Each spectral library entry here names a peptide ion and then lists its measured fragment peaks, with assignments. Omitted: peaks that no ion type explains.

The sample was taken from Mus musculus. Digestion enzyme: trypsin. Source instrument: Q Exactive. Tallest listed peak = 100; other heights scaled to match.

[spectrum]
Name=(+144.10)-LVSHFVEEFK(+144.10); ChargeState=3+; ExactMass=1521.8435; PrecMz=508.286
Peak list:
110.071 | 34 (imm. H)
120.081 | 100 (imm. F)
145.109 | 13 (intact tag)
197.104 | 3 (internal SH-CO)
201.124 | 4 (internal VE-CO)
219.149 | 13 (internal FV-CO)
225.098 | 3 (internal SH)
229.119 | 5 (internal VE)
230.198 | 4 (a1+)
247.144 | 3 (internal FV)
258.193 | 12 (b1+)
259.093 | 3 (internal EE)
282.175 | 7 (b4-H2O++)
291.181 | 49 (b4++)
291.215 | 49 (y1+)
357.262 | 16 (b2+)
364.714 | 16 (b5++)
372.167 | 2 (internal SHF)
414.249 | 2 (b6++)
416.299 | 4 (a3+)
426.284 | 32 (b3-H2O+)
438.284 | 54 (y2+)
444.294 | 41 (b3+)
478.770 | 2 (b7++)
549.316 | 17 (y3-H2O+)
553.359 | 31 (a4+)
563.343 | 29 (b4-H2O+)
567.327 | 20 (y3+)
581.354 | 36 (b4+)
678.359 | 19 (y4-H2O+)
696.370 | 38 (y4+)
700.427 | 2 (a5+)
728.423 | 3 (b5+)
795.438 | 19 (y5+)
942.507 | 5 (y6+)
Confidence: 0.99

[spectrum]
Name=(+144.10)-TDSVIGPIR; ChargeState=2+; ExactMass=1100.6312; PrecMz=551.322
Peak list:
127.087 | 4 (internal GP-CO)
145.108 | 21 (intact tag)
155.082 | 7 (internal GP)
158.092 | 9 (y1-NH3+)
175.119 | 63 (y1+)
183.149 | 11 (internal PI-CO)
211.144 | 6 (internal PI)
218.162 | 28 (a1+)
246.157 | 13 (b1+)
268.165 | 7 (internal IGP)
271.176 | 5 (y2-NH3+)
361.184 | 34 (b2+)
368.229 | 27 (y3-NH3+)
385.256 | 10 (y3+)
420.221 | 6 (a3+)
425.251 | 47 (y4-NH3+)
430.206 | 21 (b3-H2O+)
442.277 | 36 (y4+)
448.216 | 38 (b3+)
519.290 | 22 (a4+)
529.273 | 29 (b4-H2O+)
538.335 | 13 (y5-NH3+)
542.319 | 10 (precursor-H2O++)
547.285 | 36 (b4+)
555.361 | 42 (y5+)
654.430 | 17 (y6+)
660.370 | 13 (b5+)
717.391 | 27 (b6+)
741.462 | 100 (y7+)
839.466 | 4 (y8-NH3+)
856.489 | 60 (y8+)
Confidence: 0.99

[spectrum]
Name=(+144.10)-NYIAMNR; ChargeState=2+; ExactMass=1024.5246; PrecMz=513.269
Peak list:
104.053 | 9 (imm. M)
112.087 | 9 (imm. R-NH3)
136.076 | 40 (imm. Y)
145.108 | 57 (intact tag)
158.092 | 20 (y1-NH3+)
175.119 | 96 (y1+)
203.085 | 7 (internal AM)
231.157 | 15 (a1+)
246.091 | 6 (internal MN)
259.152 | 61 (b1+)
272.135 | 44 (y2-NH3+)
289.161 | 11 (y2+)
317.127 | 7 (internal AMN)
348.191 | 13 (internal YIA)
394.221 | 14 (a2+)
403.175 | 17 (y3-NH3+)
420.202 | 17 (y3+)
422.216 | 50 (b2+)
474.213 | 20 (y4-NH3+)
491.239 | 67 (y4+)
504.756 | 13 (precursor-NH3++)
507.305 | 15 (a3+)
535.301 | 33 (b3+)
587.297 | 8 (y5-NH3+)
604.324 | 64 (y5+)
606.337 | 50 (b4+)
737.381 | 8 (b5+)
750.361 | 7 (y6-NH3+)
767.387 | 100 (y6+)
Confidence: 0.99